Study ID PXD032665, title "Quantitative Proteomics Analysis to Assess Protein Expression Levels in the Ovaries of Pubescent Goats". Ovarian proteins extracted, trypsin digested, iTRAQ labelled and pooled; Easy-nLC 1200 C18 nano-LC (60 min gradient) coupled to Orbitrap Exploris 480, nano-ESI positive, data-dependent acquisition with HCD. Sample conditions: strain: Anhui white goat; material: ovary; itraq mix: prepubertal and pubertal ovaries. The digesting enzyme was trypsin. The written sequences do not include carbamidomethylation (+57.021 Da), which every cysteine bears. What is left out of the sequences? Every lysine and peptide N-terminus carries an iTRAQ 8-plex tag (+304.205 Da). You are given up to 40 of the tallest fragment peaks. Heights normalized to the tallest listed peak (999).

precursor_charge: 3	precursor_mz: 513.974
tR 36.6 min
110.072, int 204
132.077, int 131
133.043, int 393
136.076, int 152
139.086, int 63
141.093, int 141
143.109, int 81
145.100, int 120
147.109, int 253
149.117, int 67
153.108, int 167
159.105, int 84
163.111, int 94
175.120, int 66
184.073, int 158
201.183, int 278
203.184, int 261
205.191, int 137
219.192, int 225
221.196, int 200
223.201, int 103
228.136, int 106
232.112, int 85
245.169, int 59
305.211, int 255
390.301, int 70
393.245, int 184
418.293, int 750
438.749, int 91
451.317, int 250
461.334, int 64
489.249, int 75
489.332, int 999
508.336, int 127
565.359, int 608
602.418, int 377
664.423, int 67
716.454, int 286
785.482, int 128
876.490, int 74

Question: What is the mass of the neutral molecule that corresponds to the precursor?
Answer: Evaluating 3 × (m/z − 1.00728) gives 1538.900 Da.

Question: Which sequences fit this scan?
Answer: LALNCVGGK
Estimated probability: 0.99
Next best: n/a

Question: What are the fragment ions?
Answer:
133.043	imm. C(cam)
305.211	cleaved tag
390.301	a1
418.293	b1
451.317	y1
461.334	a2
489.332	b2
508.336	y2
565.359	y3
602.418	b3
664.423	y4
716.454	b4
876.490	b5

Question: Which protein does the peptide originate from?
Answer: Enoyl-[acyl-carrier-protein] reductase, mitochondrial (A0A8C2NFR1), residues 324 to 332; number of other genes with the same peptide: 3.

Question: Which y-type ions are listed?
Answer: y1, y2, y3 and y4.

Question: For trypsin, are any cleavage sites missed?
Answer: None.

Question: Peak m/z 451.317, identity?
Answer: The peak at m/z 451.317 is y1: the last residue (K), charge 1+.